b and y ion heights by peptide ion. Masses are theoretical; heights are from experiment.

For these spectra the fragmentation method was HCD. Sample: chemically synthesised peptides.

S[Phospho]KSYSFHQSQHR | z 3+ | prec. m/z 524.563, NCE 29
175.119 13 y(1)
296.101 2 b(2)
312.178 4 y(2)
328.167 5 y(5)^2
396.697 19 y(6)^2
440.236 6 y(3)
470.231 7 y(7)^2
513.747 17 y(8)^2
527.268 37 y(4)
595.279 50 y(9)^2
638.794 100 y(10)^2
655.327 39 y(5)
792.386 8 y(6)
939.454 2 y(7)

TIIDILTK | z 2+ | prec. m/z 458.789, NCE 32
147.113 6 y(1)
215.139 31 b(2)
248.160 34 y(2)
328.223 3 b(3)
361.245 21 y(3)
443.250 9 b(4)
474.329 23 y(4)
556.334 6 b(5)
589.356 24 y(5)
702.440 100 y(6)
815.524 4 y(7)

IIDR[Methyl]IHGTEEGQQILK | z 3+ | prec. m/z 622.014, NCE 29
147.113 14 y(1)
227.175 4 b(2)
260.197 23 y(2)
373.281 3 y(3)
381.735 30 b(6)^2
410.245 27 b(7)^2
460.769 29 b(8)^2
512.319 3 b(4)
525.291 23 b(9)^2
551.791 3 y(10)^2
589.812 33 b(10)^2
618.323 9 b(11)^2
620.320 18 y(11)^2
625.403 16 b(5)
682.352 38 b(12)^2
686.420 25 y(6)
746.381 100 b(13)^2
761.920 16 y(13)^2
762.462 31 b(6)
802.923 30 b(14)^2
815.462 25 y(7)
819.434 58 y(14)^2
859.465 11 b(15)^2
875.976 50 y(15)^2
944.505 20 y(8)
1045.552 11 y(9)
1049.574 3 b(9)
1102.574 33 y(10)
1178.616 3 b(10)

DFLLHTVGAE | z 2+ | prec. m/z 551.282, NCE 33
148.060 100 y(1)
219.098 21 y(2)
263.103 35 b(2)
276.119 9 y(3)
375.187 1 y(4)
376.187 10 b(3)
420.235 1 y(8)^2
442.237 2 b(8)^2
476.235 4 y(5)
489.271 2 b(4)
613.294 14 y(6)
626.330 13 b(5)
726.378 15 y(7)
727.377 19 b(6)
826.446 6 b(7)
839.462 21 y(8)
883.467 24 b(8)
954.504 11 b(9)

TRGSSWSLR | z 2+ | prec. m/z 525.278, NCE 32
175.119 100 y(1)
258.156 21 b(2)
288.203 7 y(2)
315.178 3 b(3)
338.164 2 b(6)^2
375.235 9 y(3)
381.680 4 b(7)^2
402.210 3 b(4)
474.754 16 y(8)^2
489.242 8 b(5)
561.314 10 y(4)
648.346 11 y(5)
675.321 15 b(6)
735.378 11 y(6)
762.353 34 b(7)
792.400 80 y(7)
875.437 24 b(8)